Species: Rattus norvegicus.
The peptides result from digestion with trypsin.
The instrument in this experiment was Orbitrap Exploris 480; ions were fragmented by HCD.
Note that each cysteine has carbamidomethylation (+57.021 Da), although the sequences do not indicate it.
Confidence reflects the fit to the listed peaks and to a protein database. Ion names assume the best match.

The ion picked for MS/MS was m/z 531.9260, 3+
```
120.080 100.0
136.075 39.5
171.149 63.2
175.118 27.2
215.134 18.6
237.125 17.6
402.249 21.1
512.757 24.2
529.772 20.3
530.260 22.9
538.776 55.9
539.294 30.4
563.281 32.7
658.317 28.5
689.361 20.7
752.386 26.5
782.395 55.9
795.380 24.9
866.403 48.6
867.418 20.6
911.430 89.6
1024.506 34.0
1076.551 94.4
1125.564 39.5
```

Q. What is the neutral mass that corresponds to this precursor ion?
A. M = (m/z − 1.00728) × 3 = 1592.756 Da.

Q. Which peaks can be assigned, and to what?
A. 120.080 is imm F, 136.075 is imm Y, 175.118 is y1, 402.249 is y3, 512.757 is y8 2+, 539.294 is y4, 563.281 is y9 2+, 782.395 is y6, 911.430 is y7, 1024.506 is y8, 1125.564 is y9

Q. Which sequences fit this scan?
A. FGTYTLENEHLNR, probability 0.99

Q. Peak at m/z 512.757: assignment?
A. At m/z 512.757: y8 2+, corresponding to the last 8 residues (LENEHLNR), charge 2+.

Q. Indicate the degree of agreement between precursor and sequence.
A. The calculated m/z is 531.9267, so the error is -1.3 ppm.